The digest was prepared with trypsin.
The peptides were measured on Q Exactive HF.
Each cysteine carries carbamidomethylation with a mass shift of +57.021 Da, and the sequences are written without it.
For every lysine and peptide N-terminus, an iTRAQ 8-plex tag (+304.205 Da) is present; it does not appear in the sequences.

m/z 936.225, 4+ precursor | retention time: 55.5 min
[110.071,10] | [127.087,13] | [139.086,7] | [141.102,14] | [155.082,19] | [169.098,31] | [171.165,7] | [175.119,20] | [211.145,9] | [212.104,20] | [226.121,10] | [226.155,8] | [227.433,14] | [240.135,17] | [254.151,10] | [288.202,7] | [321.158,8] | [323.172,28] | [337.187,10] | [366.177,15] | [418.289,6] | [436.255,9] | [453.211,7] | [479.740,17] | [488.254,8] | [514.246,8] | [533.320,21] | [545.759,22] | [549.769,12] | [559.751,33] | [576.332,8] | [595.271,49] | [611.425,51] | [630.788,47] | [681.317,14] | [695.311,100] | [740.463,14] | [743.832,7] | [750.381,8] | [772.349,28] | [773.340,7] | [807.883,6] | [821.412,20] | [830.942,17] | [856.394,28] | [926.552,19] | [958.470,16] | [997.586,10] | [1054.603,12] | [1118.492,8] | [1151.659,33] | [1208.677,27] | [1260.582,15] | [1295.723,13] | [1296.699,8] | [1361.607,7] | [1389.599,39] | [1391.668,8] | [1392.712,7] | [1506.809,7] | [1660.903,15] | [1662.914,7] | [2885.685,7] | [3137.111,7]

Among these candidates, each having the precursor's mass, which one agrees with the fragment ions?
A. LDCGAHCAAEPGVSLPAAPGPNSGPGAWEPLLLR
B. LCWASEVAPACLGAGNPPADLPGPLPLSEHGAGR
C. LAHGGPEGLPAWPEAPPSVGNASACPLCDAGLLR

LDCGAHCAAEPGVSLPAAPGPNSGPGAWEPLLLR, candidate A.

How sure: 99%
Assignments: imm(H) 110.071; internal PG-CO 127.087; internal PA-CO 141.102; internal PG 155.082; internal PA 169.098; y1 175.119; internal LP 211.145; internal PN 212.104; internal APG 226.121; internal PAA 240.135; internal PGV 254.151; y2 288.202; internal APGP 323.172; internal PAAP 337.187; internal PGPN 366.177; b1 418.289; internal PGPNS 453.211; b6++ 479.740; b2 533.320; b7++ 559.751; y10++ 576.332; b8++ 595.271; y5 611.425; b9++ 630.788; b10++ 695.311; y6 740.463; b11++ 743.832; b4 750.381; b12++ 772.349; b5 821.412; y16++ 830.942; b14-H2O++ 856.394; y7 926.552; b6 958.470; y8 997.586; y9 1054.603; b7 1118.492; y10 1151.659; y11 1208.677; b9 1260.582; y12 1295.723; b10 1389.599; y28++ 1392.712; y14 1506.809; y16 1660.903